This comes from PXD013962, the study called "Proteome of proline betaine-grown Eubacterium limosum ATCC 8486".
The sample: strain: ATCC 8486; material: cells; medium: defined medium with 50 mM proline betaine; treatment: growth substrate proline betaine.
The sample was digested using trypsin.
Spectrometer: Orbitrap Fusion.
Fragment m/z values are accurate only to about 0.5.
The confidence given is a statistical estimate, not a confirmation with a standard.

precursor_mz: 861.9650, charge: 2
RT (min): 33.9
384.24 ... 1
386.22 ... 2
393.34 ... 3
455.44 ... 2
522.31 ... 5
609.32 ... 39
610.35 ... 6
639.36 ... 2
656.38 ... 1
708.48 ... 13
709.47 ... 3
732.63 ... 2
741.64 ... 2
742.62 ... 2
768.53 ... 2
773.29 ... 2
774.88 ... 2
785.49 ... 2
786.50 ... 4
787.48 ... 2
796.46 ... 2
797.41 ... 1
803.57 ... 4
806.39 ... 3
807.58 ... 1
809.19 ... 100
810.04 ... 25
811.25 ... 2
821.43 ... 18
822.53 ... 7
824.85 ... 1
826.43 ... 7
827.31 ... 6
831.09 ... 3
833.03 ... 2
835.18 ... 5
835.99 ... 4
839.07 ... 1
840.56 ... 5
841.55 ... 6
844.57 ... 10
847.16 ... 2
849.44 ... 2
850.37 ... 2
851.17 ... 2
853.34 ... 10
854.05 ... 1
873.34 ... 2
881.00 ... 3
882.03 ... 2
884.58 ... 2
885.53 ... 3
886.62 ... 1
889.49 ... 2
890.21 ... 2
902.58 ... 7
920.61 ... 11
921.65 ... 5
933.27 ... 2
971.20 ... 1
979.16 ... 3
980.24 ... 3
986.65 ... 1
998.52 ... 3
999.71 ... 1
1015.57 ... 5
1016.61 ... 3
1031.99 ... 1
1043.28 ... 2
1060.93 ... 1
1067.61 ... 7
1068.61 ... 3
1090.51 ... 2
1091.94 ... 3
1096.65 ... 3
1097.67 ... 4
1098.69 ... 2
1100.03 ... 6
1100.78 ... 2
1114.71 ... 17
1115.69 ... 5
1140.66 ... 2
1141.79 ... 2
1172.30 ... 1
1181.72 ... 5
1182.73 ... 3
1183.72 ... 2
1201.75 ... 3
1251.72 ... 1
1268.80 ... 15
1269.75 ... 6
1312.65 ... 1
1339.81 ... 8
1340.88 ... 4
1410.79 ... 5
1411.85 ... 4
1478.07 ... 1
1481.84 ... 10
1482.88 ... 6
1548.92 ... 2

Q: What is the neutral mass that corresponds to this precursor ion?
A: The value is 1721.915 Da, the product of (m/z − 1.00728) and 2.

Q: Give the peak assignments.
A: 393.34 -> y3; 522.31 -> y4; 609.32 -> y5; 708.48 -> y6; 821.43 -> y7; 920.61 -> y8; 1067.61 -> y9; 1181.72 -> y10; 1268.80 -> y11; 1339.81 -> y12; 1410.79 -> y13; 1481.84 -> y14; 741.64 -> y14²⁺; 1015.57 -> b10; 1114.71 -> b11; 1201.75 -> b12; 786.50 -> b8-NH3; 885.53 -> b9-NH3; 998.52 -> b10-NH3; 1096.65 -> b11-H2O; 1097.67 -> b11-NH3; 853.34 -> parent-H2O²⁺; 610.35 -> y5 isotope; 709.47 -> y6 isotope; 787.48 -> b8-NH3 isotope; 822.53 -> y7 isotope; 886.62 -> b9-NH3 isotope; 921.65 -> y8 isotope; 999.71 -> b10-NH3 isotope; 1016.61 -> b10 isotope; 1068.61 -> y9 isotope; 1098.69 -> b11-NH3 isotope; 1115.69 -> b11 isotope; 1182.73 -> y10 isotope; 1269.75 -> y11 isotope; 1340.88 -> y12 isotope; 1411.85 -> y13 isotope; 1482.88 -> y14 isotope

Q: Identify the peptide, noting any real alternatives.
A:
* LQAAASNFVLVSEFAR, secure, 99%